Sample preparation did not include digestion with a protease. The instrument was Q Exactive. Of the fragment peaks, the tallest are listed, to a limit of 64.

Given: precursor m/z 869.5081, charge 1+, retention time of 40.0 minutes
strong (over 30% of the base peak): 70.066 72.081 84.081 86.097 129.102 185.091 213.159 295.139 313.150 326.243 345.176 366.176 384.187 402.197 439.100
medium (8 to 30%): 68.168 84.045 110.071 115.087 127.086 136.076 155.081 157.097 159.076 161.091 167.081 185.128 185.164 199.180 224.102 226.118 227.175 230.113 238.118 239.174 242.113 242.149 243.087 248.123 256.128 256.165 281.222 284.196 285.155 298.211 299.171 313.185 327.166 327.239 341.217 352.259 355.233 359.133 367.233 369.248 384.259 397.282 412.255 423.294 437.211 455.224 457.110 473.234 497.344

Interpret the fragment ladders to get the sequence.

The neutral mass of the precursor (m/z 869.5081, 1+) is 868.501 Da.

In the y series, reading runs from the C-terminus and begins at water plus a proton (19.018):
y2 161.091: +142.073 = a gap consistent with A + A
y3 248.123: +87.032 = S
y4 345.176: +97.053 = P
y5 402.197: +57.021 = G
y6 473.234: +71.037 = A
From: last y ion; to: whole peptide (MH+); difference: 396.27 = a gap of unknown composition

b ladder from the N-terminus, baseline proton = 1.007:
b2 213.159: +212.152 = perhaps L/I + V (order unknown)
b3 326.243: +113.084 = L/I
b4 397.282: +71.039 = A

Putting the steps together: (212.152 Da)LAAGPS(142.073 Da). This is not a full sequence. L = Leu or Ile.

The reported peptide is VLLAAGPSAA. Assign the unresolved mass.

212.152: VL, 212.152 by calculation
142.073: AA, 142.074 by calculation
Whole peptide: calculated 868.502 Da, measured 868.501.

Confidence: 99%
Peak labels: 70.066 = immonium P; 72.081 = immonium V; 86.097 = immonium L/I; 161.091 = y2; 185.164 = a2; 213.159 = b2; 224.102 = GPS-H2O internal; 226.118 = AGP internal; 230.113 = y3-H2O; 238.118 = PSA-H2O internal; 242.113 = GPS internal; 248.123 = y3; 256.128 = PSA internal; 256.165 = LAA internal; 298.211 = LLA internal; 313.150 = AGPS internal; 313.185 = LAAG internal; 326.243 = b3; 327.166 = y4-H2O; 345.176 = y4; 369.248 = LLAA internal; 384.187 = y5-H2O; 397.282 = b4; 402.197 = y5; 455.224 = y6-H2O; 473.234 = y6